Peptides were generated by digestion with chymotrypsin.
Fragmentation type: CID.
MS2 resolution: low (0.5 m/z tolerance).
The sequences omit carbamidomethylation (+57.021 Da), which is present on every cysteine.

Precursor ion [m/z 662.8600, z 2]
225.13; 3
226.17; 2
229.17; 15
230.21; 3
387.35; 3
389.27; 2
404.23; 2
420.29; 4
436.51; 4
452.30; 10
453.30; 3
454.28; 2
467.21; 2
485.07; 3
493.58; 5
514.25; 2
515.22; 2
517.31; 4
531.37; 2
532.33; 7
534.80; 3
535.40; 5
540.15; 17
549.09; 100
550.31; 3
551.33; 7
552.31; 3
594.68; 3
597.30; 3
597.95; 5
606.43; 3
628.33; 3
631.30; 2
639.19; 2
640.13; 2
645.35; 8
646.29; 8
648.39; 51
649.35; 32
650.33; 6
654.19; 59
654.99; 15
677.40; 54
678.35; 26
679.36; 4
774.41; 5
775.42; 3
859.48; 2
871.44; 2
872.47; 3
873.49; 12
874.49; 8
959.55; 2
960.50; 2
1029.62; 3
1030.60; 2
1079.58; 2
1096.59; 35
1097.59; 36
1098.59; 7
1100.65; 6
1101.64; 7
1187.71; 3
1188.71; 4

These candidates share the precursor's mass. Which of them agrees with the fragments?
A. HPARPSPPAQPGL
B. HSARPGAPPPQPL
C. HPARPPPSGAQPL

B (HSARPGAPPPQPL).

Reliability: 0.99
Matched peaks:
mz,ion
229.17,y2
454.28,y4
551.33,y5
648.39,y6
873.49,y9
1029.62,y10
1100.65,y11
1187.71,y12
225.13,b2
452.30,b4
606.43,b6
677.40,b7
774.41,b8
871.44,b9
1096.59,b11
549.09,b11^2
531.37,b5-H2O
532.33,b5-NH3
1079.58,b11-NH3
654.19,p-H2O^2
453.30,b4 iso1
552.31,y5 iso1
678.35,b7 iso1
775.42,b8 iso1
874.49,y9 iso1
1030.60,y10 iso1